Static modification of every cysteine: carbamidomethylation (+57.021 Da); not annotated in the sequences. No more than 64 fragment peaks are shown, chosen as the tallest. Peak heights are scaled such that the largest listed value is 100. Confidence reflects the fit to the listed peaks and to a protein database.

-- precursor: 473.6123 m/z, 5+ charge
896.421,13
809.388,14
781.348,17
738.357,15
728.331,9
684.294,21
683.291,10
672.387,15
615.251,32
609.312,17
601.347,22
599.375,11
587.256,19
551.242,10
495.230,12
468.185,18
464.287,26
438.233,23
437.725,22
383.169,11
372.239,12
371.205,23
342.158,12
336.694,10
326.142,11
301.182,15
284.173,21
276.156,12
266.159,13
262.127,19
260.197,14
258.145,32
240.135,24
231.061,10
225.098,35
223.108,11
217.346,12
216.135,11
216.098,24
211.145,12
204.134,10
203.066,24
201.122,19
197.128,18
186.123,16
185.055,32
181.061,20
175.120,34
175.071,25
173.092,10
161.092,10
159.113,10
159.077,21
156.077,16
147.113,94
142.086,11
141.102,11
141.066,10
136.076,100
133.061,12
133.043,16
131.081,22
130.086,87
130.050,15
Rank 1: GKDSYETSQLDDQSAETHSHK at M+1 (confidence 85%)
Mods: none; Chemical formula: C96H147N29O41; Matched intensity: 33%; Backbone bonds with an ion: 10 of 20; Source protein: Osteopontin (SPP1, P10451); Protein positions: 221-241; Precursor neutral mass: 2363.025 Da (M+1 peak); Order not shown by the fragments: G1-K2, D3-Y5, E6-T7, S8-Q13, T17-H18
Fragment matches:
- y1, 147.113
- y2, 284.173
- y3, 371.205
- y5, 609.312
- y6, 738.357
- y7, 809.388
- y8, 896.421
- b2, 186.123
- b5, 551.242
- b7, 781.348
- y1-NH3, 130.086
- immonium Y, 136.076

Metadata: Sample source (organism): Homo sapiens. Recorded for this sample: material: aqueous humor; method: label-free shotgun LC-MS/MS, Q Exactive. Proteolytic enzyme: trypsin. Fragment ions were generated by HCD.